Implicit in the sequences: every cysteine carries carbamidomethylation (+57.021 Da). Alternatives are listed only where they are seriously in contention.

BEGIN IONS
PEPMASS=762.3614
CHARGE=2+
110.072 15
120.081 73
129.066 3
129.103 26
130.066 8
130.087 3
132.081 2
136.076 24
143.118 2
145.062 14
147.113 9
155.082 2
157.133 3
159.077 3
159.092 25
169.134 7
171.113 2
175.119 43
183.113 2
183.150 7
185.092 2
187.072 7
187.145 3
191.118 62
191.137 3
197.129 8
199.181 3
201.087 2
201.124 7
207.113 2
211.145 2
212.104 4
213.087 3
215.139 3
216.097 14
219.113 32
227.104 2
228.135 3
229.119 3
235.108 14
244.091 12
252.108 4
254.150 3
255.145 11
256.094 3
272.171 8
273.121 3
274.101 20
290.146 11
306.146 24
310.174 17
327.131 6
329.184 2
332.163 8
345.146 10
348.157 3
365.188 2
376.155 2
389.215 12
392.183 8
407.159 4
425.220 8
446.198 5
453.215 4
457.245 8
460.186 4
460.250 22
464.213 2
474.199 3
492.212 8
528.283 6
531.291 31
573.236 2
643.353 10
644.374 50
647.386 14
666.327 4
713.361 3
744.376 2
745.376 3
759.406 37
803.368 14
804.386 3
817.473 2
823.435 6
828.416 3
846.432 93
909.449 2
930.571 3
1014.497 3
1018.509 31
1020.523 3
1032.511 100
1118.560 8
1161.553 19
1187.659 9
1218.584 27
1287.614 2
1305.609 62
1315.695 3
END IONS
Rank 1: AFSGEWSDLAAVDR
Probability: 0.99
Close rivals: n/a
Modified residues: none
Elemental formula: C67H98N18O23
Precursor neutral mass: 1522.708 Da
Order not shown by the fragments: A1-F2
Annotated peaks: F immonium at 120.081; internal-AV-CO at 143.118; internal-SG at 145.062; internal-GE-CO at 159.077; W immonium at 159.092; internal-AV at 171.113; y1 at 175.119; internal-GE at 187.072; a2 at 191.118; internal-DL-CO at 201.124; internal-FS-CO at 207.113; b2 at 219.113; internal-DL at 229.119; internal-FS at 235.108; internal-SGE-H2O at 256.094; y2-NH3 at 273.121; internal-SGE at 274.101; y2 at 290.146; b3 at 306.146; y3 at 389.215; internal-SGEW at 460.186; y4 at 460.250; a5 at 464.213; b5-H2O at 474.199; b5 at 492.212; y5 at 531.291; y6 at 644.374; y7 at 759.406; y8-H2O at 828.416; y8 at 846.432; y9-H2O at 1014.497; y9 at 1032.511; y10 at 1161.553; y11 at 1218.584; y12 at 1305.609

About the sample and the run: Sampled organism(s): Verticillium dahliae JR2. Conditions of this sample: strain: JR2; material: mycelium; medium: potato dextrose medium; time: 72 h growth; extract: GFP-Trap affinity pull-down. Digestion was done with trypsin. What were the spectra measured on? Q Exactive HF. These are deconvoluted peaks, so an ion of higher charge, the precursor included, can appear at its 1+ m/z.